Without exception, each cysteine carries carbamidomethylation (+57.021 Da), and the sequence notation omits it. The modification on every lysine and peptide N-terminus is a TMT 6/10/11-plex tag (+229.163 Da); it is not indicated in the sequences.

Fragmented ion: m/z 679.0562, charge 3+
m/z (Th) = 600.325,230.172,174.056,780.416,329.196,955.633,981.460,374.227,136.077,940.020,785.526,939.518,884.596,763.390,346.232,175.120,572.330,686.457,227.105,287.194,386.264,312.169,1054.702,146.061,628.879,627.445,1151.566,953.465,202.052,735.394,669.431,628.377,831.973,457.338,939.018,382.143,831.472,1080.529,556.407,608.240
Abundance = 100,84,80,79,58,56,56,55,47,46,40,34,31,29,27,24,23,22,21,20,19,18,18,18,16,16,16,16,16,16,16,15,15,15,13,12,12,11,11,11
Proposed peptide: GSPEYW[Dioxidation]VAVVKPGR
Chance of being right: 90%
Modified residues: dioxidation on W6 | Precursor error: +8.0 ppm | Backbone bonds with an ion: 11 of 13 | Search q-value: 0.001 | Protein match: Large ribosomal subunit protein uL16 (rplP, B8G1X3) | Organism: Desulfitobacterium hafniense | Precursor neutral mass: 2034.147 Da | Stretches of unproven order: P3-E4, P12-G13
Fragment matches:
m/z 136.077: imm Y
m/z 175.120: y1
m/z 227.105: PE internal
m/z 230.172: tag ion
m/z 287.194: b1
m/z 312.169: y3-17
m/z 329.196: y3
m/z 346.232: a2
m/z 374.227: b2
m/z 382.143: YW[Dioxidation] internal
m/z 457.338: VK internal
m/z 556.407: VVK internal
m/z 572.330: a4
m/z 600.325: b4
m/z 608.240: PEYW[Dioxidation] internal
m/z 627.445: AVVK internal
m/z 628.377: y9-17^2
m/z 628.879: y9-17^2 13C
m/z 669.431: y4-17
m/z 686.457: y4
m/z 735.394: a5
m/z 763.390: b5
m/z 785.526: y5
m/z 831.472: y12^2
m/z 831.973: y12^2 13C
m/z 884.596: y6
m/z 953.465: a6
m/z 955.633: y7
m/z 981.460: b6
m/z 1054.702: y8
m/z 1080.529: b7
m/z 1151.566: b8

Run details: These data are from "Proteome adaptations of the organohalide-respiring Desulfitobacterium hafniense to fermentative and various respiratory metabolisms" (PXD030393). Organism: Desulfitobacterium hafniense DCB-2. Sample details: strain: DCB-2; material: cells; extract: OFF-Gel peptide fraction; fraction: 12. Digestion: trypsin. The instrument in this experiment was Orbitrap Fusion Lumos; ions were fragmented by HCD.